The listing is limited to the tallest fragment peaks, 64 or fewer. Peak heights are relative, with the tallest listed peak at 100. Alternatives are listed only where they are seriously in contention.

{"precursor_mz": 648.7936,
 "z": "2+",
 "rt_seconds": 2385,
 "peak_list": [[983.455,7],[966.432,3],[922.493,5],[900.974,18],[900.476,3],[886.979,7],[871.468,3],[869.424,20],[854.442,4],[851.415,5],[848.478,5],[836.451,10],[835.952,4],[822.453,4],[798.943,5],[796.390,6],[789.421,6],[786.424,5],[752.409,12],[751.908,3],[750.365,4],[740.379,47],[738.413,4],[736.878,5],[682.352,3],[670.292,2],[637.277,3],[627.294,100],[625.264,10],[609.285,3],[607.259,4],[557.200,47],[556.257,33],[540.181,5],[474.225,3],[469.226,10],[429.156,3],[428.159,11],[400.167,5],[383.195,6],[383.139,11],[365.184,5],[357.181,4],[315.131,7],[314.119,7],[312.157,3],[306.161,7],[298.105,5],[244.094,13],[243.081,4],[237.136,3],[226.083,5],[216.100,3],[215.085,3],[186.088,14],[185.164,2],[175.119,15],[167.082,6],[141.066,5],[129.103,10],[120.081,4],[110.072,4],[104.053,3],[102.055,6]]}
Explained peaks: {"175.119": "y1 +R", "306.161": "y2 +M", "469.226": "y3 +Y", "556.257": "y4 +S", "627.294": "y5 +A", "740.379": "y6 +I", "869.424": "y7 +E", "983.455": "y8 +N", "243.081": "b2 +[Gln->pyro-Glu]-QM", "314.119": "b3 +A", "428.159": "b4 +N", "557.200": "b5 +E", "670.292": "b6 +I", "609.285": "y5-H2O", "851.415": "y7-H2O", "966.432": "y8-NH3", "540.181": "b5-NH3", "215.085": "a2", "400.167": "a4", "186.088": "int. AN", "216.100": "int. NE-CO", "226.083": "int. NE-H2O", "244.094": "int. NE", "315.131": "int. ANE", "357.181": "int. NEI", "102.055": "imm E", "104.053": "imm M"}
Proposed peptides: {"[Gln->pyro-Glu]-QMANEIASYMR": "firm, 99%"}
Modifications: cyclisation to pyroglutamate on the N-terminus
Calculated mass: 1295.5638 Da
Precursor mass error: +6.8 ppm
Explained intensity: 66%
Cleavages seen: 9 of 10
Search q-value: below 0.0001
From protein: Fructose-1,6-bisphosphate aldolase/phosphatase (fbp, A0A1M6EZI1)
Position in protein: 319-329
Observed mass: 1295.573 Da
Residues whose order the peaks leave open: Q1-M2

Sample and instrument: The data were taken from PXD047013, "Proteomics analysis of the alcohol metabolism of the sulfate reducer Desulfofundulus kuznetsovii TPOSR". Origin (species): Desulfofundulus sp. TPOSR. Conditions of this sample: strain: TPOSR (DSM 110707); genome: GCF_011393055.1; material: cells; treatment: lactate (20 mM) as electron donor; time: mid-exponential phase. Enzymatic digestion was performed using trypsin. Fragmentation: HCD; instrument: Orbitrap Exploris 480.